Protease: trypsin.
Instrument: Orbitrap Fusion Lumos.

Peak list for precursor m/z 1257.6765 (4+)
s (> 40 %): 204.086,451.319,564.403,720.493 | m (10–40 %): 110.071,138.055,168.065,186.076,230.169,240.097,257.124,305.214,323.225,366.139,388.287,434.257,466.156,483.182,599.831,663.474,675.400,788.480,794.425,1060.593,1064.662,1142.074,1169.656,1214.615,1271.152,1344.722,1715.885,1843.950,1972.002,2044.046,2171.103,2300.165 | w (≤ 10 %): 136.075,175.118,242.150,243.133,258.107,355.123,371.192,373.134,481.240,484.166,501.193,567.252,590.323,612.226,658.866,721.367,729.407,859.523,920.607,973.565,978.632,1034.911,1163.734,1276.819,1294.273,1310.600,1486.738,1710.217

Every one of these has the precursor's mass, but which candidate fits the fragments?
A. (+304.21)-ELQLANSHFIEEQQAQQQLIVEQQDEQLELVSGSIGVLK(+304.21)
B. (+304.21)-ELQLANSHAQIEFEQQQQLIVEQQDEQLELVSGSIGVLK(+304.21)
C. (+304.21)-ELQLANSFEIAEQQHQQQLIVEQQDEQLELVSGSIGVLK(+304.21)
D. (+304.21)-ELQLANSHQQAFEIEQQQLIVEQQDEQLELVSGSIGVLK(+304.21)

A, namely (+304.21)-ELQLANSHFIEEQQAQQQLIVEQQDEQLELVSGSIGVLK(+304.21). Number of matched b and y ions: 20 for A, 15 for B, 15 for C and 15 for D.

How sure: 0.99
Annotated peaks:
110.071,immonium H
240.097,int. EQ-H2O
242.150,int. LQ
243.133,int. IE
257.124,int. QQ
258.107,int. EQ
305.214,cleaved tag
355.123,int. QDE-H2O
371.192,int. EQL
373.134,int. QDE
434.257,b1+
451.319,y1+
501.193,int. EQQD
564.403,y2+
590.323,b8-H2O++
663.474,y3+
675.400,b3+
720.493,y4+
729.407,b10++
788.480,b4+
859.523,b5+
920.607,y6+
973.565,b6+
1060.593,b7+
1064.662,y8+
1163.734,y9+
1276.819,y10+
1344.722,b9+
1715.885,b12+
1843.950,b13+
1972.002,b14+
2171.103,b16+